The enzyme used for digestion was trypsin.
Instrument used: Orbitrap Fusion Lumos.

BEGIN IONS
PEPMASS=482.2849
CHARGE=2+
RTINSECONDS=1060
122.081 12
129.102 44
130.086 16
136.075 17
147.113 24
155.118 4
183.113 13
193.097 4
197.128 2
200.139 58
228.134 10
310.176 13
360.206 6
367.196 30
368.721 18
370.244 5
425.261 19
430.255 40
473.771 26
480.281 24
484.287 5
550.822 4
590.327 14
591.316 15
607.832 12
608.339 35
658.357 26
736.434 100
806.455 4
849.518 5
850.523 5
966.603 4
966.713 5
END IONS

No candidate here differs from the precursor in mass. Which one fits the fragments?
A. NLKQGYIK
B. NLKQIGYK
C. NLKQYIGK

Selected: B, NLKQIGYK. Matched fragment ions of the b and y series: 9 for A, 11 for B and 9 for C.

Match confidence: 99%
Marked peaks: y1-H2O (129.102) | y1-NH3 (130.086) | immonium Y (136.075) | y1 (147.113) | a2 (200.139) | b2 (228.134) | y2 (310.176) | y6-NH3++ (360.206) | y3 (367.196) | y6++ (368.721) | int LKQ (370.244) | y7++ (425.261) | precursor-NH3++ (473.771) | y4 (480.281) | b4 (484.287) | y5-NH3 (591.316) | y5 (608.339) | y6 (736.434) | y7 (849.518) | y7 13C (850.523)